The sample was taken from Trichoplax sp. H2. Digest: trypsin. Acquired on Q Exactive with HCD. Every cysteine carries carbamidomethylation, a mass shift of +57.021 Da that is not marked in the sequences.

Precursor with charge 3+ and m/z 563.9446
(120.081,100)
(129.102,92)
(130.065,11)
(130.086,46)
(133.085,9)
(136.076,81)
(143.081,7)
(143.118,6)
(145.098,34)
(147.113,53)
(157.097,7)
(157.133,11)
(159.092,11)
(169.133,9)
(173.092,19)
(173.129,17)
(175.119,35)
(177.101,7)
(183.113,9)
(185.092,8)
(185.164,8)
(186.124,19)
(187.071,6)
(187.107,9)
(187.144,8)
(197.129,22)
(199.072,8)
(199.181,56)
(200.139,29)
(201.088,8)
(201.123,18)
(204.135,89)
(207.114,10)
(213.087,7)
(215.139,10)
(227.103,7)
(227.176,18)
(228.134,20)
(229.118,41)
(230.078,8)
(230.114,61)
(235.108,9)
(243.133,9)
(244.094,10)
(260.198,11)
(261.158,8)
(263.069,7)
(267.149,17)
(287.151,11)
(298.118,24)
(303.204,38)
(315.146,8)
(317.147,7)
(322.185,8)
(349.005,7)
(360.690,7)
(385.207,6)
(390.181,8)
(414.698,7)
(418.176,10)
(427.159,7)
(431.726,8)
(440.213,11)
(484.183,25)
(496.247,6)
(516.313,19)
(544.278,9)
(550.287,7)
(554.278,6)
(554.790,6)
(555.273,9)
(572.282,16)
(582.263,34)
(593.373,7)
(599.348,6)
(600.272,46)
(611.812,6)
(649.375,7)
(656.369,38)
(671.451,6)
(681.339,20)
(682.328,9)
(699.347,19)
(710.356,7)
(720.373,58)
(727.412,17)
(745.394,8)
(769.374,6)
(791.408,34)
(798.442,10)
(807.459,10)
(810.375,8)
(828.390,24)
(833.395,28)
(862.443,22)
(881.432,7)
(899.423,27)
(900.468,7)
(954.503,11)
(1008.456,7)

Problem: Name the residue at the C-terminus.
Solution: Lysine, i.e. K.

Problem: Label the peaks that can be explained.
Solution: 147.113 is y1 | 204.135 is y2 | 303.204 is y3 | 516.313 is y5 | 720.373 is y7 | 360.690 is y7²⁺ | 791.408 is y8 | 862.443 is y9 | 431.726 is y9²⁺ | 496.247 is y10²⁺ | 315.146 is b2 | 600.272 is b5 | 699.347 is b6 | 828.390 is b7 | 899.423 is b8 | 129.102 is y1-H2O | 130.086 is y1-NH3 | 186.124 is y2-H2O | 187.107 is y2-NH3 | 599.348 is y6-CH4SO | 656.369 is y7-CH4SO | 727.412 is y8-CH4SO | 798.442 is y9-CH4SO | 298.118 is b2-NH3 | 427.159 is b3-NH3 | 484.183 is b4-NH3 | 582.263 is b5-H2O | 681.339 is b6-H2O | 682.328 is b6-NH3 | 810.375 is b7-H2O | 287.151 is a2 | 572.282 is a5 | 385.207 is int. EGVV | 418.176 is int. GM(ox)NV | 159.092 is Imm-W

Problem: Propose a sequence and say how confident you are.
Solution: QWEGVVEAAGM(ox)NVVGK (prob. 99%)

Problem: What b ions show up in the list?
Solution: b2, b5, b6, b7 and b8.

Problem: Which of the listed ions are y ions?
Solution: y1, y2, y3, y5, y7, y8, y9 and y10.

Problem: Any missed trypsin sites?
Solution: There are none.

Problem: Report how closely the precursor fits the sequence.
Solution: The m/z should be 563.9470 in theory, so the error is -4.3 ppm.